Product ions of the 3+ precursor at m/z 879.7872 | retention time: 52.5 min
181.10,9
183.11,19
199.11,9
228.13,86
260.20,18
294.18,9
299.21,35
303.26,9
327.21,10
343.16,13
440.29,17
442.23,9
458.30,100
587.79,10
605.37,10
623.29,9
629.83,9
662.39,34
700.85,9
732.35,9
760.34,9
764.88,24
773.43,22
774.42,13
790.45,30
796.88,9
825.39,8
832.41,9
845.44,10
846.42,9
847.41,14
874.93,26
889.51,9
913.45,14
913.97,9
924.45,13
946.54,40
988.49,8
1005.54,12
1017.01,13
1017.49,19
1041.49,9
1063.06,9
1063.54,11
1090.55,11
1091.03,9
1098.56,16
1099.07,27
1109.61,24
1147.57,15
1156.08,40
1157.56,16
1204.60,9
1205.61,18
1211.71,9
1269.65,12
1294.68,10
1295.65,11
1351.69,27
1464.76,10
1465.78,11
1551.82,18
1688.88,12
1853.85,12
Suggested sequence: VGAVDADK(+56.03)HHSLGGQYGVQGFPTIK
Chance of being right: 0.90
Modified residues: propionylation on K8; Theoretical neutral mass: 2636.3347 Da; Error: +1.9 ppm; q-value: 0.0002; Source protein: Protein disulfide-isomerase A6 (PDIA6, Q15084); Position in protein: 78-102; Organism: Homo sapiens; Precursor neutral mass: 2636.340 Da; Stretches of unproven order: G2-A3, K8-H9, P22-T23, I24-K25
Identified fragments: 181.10 -> int. PT-H2O, 199.11 -> int. PT, 228.13 -> b3, 260.20 -> y2, 294.18 -> y5-H2O 2+, 299.21 -> a4, 327.21 -> b4, 343.16 -> int. GAVD, 440.29 -> y4-H2O, 442.23 -> b5, 458.30 -> y4, 605.37 -> y5, 662.39 -> y6, 700.85 -> b14 2+, 764.88 -> b15 2+, 773.43 -> y7-NH3, 790.45 -> y7, 846.42 -> b16 2+, 874.93 -> b17 2+, 889.51 -> y8, 924.45 -> b18 2+, 946.54 -> y9, 988.49 -> b19 2+, 1005.54 -> y18 2+, 1017.01 -> b20 2+, 1063.06 -> y19 2+, 1098.56 -> y20 2+, 1099.07 -> y20 2+ 13C, 1109.61 -> y10, 1147.57 -> y21-NH3 2+, 1156.08 -> y21 2+, 1205.61 -> y22 2+, 1269.65 -> y24 2+, 1294.68 -> y12, 1351.69 -> y13, 1464.76 -> y14, 1551.82 -> y15, 1688.88 -> y16

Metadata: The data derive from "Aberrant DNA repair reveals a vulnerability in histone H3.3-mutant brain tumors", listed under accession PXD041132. The sample material stems from Homo sapiens. Recorded for this sample: strain: U2OS; material: cells (histone gel bands from total extract). The peptides result from digestion with trypsin. Note that the data were acquired on Q Exactive HF with HCD fragmentation.